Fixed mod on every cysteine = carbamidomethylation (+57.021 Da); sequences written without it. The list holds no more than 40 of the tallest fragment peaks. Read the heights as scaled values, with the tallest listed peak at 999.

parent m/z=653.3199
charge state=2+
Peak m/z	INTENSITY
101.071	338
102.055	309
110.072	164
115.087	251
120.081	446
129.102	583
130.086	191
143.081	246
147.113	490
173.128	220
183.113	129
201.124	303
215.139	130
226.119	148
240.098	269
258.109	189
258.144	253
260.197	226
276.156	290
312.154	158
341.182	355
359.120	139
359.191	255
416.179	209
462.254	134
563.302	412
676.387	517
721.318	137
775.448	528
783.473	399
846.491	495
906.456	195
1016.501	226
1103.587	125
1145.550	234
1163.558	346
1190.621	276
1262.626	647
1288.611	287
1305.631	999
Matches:
1. (carb)-VEQMKEIEEK, 40%
Precursor neutral mass: 1304.625 Da
Matched peaks:
imm Q 101.071
imm E 102.055
a1 115.087
y1-H2O 129.102
y1-NH3 130.086
b1 143.081
y1 147.113
y2-H2O 258.144
y2 276.156
y7 906.456
y8-H2O 1016.501
y9-H2O 1145.550
y9 1163.558
prec 1305.631

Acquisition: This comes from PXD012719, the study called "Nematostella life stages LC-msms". Source species: Nematostella vectensis. Peptides were generated by digestion with trypsin. Instrument used: Q Exactive. Peaks come from MaxQuant's processed lists, in which most multiply charged fragments are given as 1+.